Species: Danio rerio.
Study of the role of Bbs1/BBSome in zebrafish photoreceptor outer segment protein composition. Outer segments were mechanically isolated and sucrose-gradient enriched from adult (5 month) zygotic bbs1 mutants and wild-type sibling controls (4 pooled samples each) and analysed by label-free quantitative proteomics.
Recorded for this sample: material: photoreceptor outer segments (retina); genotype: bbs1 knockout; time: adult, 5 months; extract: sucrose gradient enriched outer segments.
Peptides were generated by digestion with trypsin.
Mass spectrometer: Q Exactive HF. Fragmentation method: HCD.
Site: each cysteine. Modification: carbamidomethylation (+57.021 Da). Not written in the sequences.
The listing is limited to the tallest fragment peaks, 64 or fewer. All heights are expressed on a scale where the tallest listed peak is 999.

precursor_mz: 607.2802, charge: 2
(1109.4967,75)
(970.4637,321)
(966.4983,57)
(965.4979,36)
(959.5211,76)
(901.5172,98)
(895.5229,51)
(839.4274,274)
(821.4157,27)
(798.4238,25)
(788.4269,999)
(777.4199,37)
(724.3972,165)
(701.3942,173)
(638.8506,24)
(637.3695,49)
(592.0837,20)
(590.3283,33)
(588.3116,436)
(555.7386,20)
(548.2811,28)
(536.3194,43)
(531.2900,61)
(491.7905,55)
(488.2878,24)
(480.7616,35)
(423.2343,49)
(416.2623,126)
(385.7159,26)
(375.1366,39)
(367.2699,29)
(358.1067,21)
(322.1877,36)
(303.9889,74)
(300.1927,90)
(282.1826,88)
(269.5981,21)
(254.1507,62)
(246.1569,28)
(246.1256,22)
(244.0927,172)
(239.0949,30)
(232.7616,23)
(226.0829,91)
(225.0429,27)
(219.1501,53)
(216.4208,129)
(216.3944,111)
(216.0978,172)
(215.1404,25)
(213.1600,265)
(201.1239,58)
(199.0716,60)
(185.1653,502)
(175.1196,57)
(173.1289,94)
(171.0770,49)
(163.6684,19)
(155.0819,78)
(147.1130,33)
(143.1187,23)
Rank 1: NEMDSTLTFR
Reliability: 99%
Modifications: none; Calculated monoisotopic mass: 1212.5445 Da; Matched intensity: 25%; Order not fixed by the main ion series: N1-E2
Fragment ions:
- y1, 175.1196
- y2, 322.1877
- y3, 423.2343
- y4, 536.3194
- y5, 637.3695
- y6, 724.3972
- y7, 839.4274
- y8, 970.4637
- b2, 244.0927
- b3, 375.1366
- y7-H2O, 821.4157
- b2-H2O, 226.0829
- b3-NH3, 358.1067
- a2, 216.0978